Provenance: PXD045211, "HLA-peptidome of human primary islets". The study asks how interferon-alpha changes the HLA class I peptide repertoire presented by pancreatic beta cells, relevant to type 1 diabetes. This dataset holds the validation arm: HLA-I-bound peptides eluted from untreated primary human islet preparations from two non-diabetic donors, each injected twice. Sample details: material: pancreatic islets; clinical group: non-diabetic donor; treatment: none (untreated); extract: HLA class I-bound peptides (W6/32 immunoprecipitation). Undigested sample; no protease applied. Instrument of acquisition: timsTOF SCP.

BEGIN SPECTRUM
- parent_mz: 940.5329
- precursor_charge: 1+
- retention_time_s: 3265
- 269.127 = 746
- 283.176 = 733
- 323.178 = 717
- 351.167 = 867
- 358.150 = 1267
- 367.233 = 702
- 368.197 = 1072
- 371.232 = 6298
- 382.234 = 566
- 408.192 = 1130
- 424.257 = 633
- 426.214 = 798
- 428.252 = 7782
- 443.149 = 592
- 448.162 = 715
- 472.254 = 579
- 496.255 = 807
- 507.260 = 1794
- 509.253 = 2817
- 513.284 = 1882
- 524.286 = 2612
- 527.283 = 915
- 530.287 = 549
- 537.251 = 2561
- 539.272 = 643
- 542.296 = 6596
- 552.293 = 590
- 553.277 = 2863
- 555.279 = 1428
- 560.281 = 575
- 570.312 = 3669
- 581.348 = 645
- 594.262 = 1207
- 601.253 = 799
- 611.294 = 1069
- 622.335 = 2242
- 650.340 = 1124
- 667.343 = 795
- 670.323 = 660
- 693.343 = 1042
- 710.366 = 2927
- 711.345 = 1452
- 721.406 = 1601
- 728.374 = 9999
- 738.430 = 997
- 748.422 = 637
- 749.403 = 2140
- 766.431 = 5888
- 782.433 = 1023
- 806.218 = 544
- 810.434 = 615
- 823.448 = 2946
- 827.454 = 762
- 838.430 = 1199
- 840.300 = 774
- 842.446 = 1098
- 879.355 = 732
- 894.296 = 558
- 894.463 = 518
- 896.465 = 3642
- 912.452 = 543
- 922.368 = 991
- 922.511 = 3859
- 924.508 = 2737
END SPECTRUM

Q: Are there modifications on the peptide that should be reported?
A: No modification to report.

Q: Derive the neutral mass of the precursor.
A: Computed: 939.526 Da. Method: (m/z − 1.00728) × 1.

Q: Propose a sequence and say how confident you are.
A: IVWNGPVGV (very high, 99%)

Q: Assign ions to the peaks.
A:
  728.374 y7
  428.252 y5
  542.296 y6
  371.232 y4
  766.431 b7
  922.511 parent-H2O
  570.312 b5
  823.448 b8
  553.277 b5-NH3
  749.403 b7-NH3
  513.284 b4
  711.345 y7-NH3
  358.150 WNG internal
  650.340 b6-NH3
  368.197 NGPV internal
  738.430 a7
  496.255 b4-NH3
  827.454 y8
  269.127 NGP internal
  748.422 b7-H2O
  810.434 y8-NH3
  552.293 b5-H2O

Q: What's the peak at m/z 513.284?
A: m/z 513.284 is identified as b4, representing the first 4 residues (IVWN), charge 1+.

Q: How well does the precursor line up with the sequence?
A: The calculated m/z comes out at 940.5251, for an error of +8.3 ppm.